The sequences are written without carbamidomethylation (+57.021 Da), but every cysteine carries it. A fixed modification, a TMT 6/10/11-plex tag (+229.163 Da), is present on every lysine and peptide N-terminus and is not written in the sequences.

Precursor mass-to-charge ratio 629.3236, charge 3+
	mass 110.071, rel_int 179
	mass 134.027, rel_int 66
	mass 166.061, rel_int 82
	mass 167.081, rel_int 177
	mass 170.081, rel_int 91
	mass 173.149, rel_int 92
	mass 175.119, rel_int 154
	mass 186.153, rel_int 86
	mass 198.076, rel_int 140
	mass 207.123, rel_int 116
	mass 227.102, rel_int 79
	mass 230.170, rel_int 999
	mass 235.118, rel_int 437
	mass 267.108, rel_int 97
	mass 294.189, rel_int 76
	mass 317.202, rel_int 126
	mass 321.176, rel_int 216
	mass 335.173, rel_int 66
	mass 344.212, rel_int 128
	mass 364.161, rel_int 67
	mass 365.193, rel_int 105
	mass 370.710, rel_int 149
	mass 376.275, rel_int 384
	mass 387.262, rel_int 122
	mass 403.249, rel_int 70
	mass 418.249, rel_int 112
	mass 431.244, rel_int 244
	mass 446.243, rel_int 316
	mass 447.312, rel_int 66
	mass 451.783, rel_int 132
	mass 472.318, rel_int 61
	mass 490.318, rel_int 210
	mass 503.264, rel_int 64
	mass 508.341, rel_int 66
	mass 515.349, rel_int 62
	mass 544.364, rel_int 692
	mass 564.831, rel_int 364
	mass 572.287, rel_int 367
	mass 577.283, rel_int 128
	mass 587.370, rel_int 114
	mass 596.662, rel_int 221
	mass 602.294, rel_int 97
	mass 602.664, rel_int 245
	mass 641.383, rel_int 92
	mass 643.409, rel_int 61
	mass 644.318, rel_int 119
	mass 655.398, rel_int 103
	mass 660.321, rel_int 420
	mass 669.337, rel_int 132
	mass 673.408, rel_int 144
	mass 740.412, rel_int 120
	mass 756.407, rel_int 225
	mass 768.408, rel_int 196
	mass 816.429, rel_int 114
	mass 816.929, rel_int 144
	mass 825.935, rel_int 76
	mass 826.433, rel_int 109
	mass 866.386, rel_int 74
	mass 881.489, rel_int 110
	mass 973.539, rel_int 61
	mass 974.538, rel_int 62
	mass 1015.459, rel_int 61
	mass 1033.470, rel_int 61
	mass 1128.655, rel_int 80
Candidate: SEMT(+79.97)PEELQKR (0.99)
Modifications: phosphorylation on T4
Theoretical neutral mass: 1884.9422 Da
Intensity explained: 32%
Bond coverage: 7 of 10
Protein match: Small nuclear ribonucleoprotein Sm D2 (SNRPD2, P62316)
Protein positions: 9-19
Organism: Homo sapiens
Measured neutral mass: 1884.949 Da
Peak assignments: 175.12 = y1 +R | 387.26 = y4 2+ +LQK | 451.78 = y5 2+ +E | 1128.66 = y7 +PE | 564.83 = y7 2+ | 317.20 = b1 +S | 446.24 = b2 +E | 577.28 = b3 +M | 515.35 = y2-NH3 | 643.41 = y3-NH3 | 660.32 = b4-H3PO4 | 1015.46 = b7-H3PO4 | 418.25 = a2 | 596.66 = precursor-H3PO4 3+ | 230.17 = tag ion

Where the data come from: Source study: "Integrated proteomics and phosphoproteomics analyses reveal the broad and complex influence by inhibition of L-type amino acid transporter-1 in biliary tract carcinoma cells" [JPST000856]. The sample was taken from Homo sapiens. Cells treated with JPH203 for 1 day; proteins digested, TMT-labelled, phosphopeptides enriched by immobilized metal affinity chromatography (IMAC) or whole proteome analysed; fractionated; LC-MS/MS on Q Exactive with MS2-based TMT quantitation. Conditions of this sample: strain: HuCCT1; material: biliary tract cancer cells; extract: IMAC phosphopeptide enrichment. Protein digestion was performed with trypsin. Source instrument: Q Exactive.